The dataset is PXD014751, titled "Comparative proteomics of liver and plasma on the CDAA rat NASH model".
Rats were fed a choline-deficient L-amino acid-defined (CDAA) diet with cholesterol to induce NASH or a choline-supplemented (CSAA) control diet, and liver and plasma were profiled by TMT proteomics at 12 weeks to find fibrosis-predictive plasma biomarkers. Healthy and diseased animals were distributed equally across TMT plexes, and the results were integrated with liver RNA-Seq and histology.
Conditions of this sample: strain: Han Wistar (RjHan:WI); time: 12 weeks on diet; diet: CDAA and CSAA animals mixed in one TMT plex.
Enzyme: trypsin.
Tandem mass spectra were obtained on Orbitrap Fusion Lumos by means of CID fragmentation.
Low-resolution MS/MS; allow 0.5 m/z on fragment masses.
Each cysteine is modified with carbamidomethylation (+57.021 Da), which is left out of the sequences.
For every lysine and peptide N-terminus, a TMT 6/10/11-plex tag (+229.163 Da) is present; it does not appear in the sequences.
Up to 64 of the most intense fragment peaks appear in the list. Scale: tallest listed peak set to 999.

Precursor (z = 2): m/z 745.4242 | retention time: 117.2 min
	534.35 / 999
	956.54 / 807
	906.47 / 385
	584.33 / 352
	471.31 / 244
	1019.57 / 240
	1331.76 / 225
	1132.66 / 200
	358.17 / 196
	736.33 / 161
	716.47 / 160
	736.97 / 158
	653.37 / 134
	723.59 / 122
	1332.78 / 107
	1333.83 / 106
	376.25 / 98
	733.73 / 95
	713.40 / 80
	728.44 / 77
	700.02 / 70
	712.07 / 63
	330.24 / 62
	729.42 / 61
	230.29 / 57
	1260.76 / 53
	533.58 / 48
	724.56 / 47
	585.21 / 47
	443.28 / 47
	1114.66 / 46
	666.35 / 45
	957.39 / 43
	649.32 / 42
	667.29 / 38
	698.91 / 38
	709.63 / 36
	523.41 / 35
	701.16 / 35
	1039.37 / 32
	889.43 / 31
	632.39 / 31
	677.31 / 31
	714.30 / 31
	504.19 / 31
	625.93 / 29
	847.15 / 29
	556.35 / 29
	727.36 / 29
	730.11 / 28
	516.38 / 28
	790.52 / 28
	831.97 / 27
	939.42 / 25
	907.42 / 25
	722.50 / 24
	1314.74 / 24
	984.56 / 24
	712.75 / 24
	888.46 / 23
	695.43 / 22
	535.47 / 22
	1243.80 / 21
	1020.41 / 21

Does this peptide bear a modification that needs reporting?
None to report.

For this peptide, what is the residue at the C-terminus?
K (lysine).

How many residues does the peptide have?
9 amino acid residues.

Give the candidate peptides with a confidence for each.
QLLCPDGTK - 99%

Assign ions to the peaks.
376.25 (y1) | 534.35 (y3) | 649.32 (y4) | 906.47 (y6) | 1019.57 (y7) | 1132.66 (y8) | 358.17 (b1) | 471.31 (b2) | 584.33 (b3) | 956.54 (b6) | 516.38 (y3-H2O) | 632.39 (y4-NH3) | 728.44 (y5-H2O) | 888.46 (y6-H2O) | 889.43 (y6-NH3) | 727.36 (b4-NH3) | 939.42 (b6-NH3) | 330.24 (a1) | 443.28 (a2) | 556.35 (a3) | 716.47 (a4) | 736.33 (precursor-H2O++) | 535.47 (y3 isotope) | 585.21 (b3 isotope) | 907.42 (y6 isotope) | 957.39 (b6 isotope) | 1020.41 (y7 isotope)

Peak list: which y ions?
y1, y3, y4, y6, y7 and y8.